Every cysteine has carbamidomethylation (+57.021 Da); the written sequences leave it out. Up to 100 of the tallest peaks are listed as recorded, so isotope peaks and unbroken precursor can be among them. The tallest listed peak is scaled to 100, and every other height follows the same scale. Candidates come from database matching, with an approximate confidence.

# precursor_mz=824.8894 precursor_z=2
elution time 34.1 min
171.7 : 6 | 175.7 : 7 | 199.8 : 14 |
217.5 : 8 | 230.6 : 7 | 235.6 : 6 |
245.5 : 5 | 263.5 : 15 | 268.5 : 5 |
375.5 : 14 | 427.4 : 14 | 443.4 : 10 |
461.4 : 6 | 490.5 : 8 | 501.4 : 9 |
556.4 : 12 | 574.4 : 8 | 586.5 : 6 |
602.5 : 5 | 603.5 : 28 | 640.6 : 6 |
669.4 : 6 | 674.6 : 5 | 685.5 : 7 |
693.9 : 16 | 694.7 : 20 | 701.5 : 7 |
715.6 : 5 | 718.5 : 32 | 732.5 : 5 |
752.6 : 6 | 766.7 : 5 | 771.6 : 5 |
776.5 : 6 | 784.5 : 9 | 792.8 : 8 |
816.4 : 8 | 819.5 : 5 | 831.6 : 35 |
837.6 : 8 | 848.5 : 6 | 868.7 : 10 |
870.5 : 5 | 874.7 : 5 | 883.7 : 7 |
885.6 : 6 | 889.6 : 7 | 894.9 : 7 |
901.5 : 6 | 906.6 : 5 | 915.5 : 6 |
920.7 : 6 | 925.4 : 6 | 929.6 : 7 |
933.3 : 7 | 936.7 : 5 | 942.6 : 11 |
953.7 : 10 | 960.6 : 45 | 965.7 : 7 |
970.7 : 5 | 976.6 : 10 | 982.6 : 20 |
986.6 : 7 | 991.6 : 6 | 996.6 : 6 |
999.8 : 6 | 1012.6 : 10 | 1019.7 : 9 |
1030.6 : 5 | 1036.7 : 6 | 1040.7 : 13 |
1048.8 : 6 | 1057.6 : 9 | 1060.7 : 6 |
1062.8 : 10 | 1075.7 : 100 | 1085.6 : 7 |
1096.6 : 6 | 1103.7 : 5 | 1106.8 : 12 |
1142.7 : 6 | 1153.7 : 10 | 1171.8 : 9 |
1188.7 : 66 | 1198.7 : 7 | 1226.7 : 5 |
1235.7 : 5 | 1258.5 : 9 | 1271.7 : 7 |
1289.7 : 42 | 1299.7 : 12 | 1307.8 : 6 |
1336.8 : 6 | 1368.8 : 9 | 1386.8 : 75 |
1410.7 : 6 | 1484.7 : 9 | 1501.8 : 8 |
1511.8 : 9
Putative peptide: M[Oxidation]DPTLDEIDLDTVR
How sure: 0.99
Lower-ranked matches: n/a
PTMs: oxidation on M1
Molecular formula: C68H113N17O28S
Theoretical neutral mass: 1647.7662 Da
Residues whose order the peaks leave open: T12-R14
Fragment assignments:
375.5 → y3
443.4 → b4-H2O
461.4 → b4
490.5 → y4
556.4 → b5-H2O
574.4 → b5
603.5 → y5
693.9 → y12++
701.5 → y6-NH3
718.5 → y6
831.6 → y7
942.6 → y8-H2O
960.6 → y8
1057.6 → y9-H2O
1075.7 → y9
1171.8 → y10-NH3
1188.7 → y10
1271.7 → y11-H2O
1289.7 → y11
1368.8 → y12-H2O
1386.8 → y12
1501.8 → y13

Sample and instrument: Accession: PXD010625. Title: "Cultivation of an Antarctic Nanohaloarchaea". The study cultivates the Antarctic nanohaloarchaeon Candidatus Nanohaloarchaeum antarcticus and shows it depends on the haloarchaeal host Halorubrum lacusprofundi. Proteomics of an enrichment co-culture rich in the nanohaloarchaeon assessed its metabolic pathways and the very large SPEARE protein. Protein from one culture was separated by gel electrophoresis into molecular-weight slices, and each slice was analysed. Conditions of this sample: run type: fraction series; organism: Candidatus Nanohaloarchaeum antarcticus with Halorubrum lacusprofundi (enrichment co-culture); material: cells (whole cell protein extract); extract: SDS-PAGE gel slice, in-gel trypsin digest; fraction: gel slice below 52 kDa. Proteolytic enzyme: trypsin. Instrument of acquisition: Orbitrap Fusion Lumos. MS2 resolution: low (0.5 m/z tolerance).